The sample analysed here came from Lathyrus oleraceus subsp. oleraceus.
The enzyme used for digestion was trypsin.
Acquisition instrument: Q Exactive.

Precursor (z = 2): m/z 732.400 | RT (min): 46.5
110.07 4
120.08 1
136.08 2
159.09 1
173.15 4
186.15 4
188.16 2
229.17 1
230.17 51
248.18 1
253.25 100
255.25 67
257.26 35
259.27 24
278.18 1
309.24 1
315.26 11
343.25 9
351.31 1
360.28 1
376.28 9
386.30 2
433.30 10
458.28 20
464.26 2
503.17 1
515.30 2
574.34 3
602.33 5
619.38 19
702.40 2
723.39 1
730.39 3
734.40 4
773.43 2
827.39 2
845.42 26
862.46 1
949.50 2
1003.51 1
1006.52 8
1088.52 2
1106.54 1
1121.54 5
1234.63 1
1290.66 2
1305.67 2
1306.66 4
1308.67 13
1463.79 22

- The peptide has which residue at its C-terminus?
  It is lysine (K).

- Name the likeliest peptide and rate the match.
  1. [TMT6plex]-IDGSQDWGK[TMT6plex] | 0.99

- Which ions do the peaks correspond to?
  159.09 = imm(W); 230.17 = tag ion; 315.26 = a(1)+; 343.25 = b(1)+; 376.28 = y(1)+; 433.30 = y(2)+; 458.28 = b(2)+; 515.30 = b(3)+; 574.34 = a(4)+; 602.33 = b(4)+; 619.38 = y(3)+; 702.40 = a(5)+; 723.39 = p-H2O++; 730.39 = b(5)+; 734.40 = y(4)+; 845.42 = b(6)+; 862.46 = y(5)+; 949.50 = y(6)+; 1006.52 = y(7)+; 1088.52 = b(8)+; 1121.54 = y(8)+; 1463.79 = p+

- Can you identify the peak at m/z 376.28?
  The signal at m/z 376.28 corresponds to y(1)+, namely the last residue (K), charge 1+.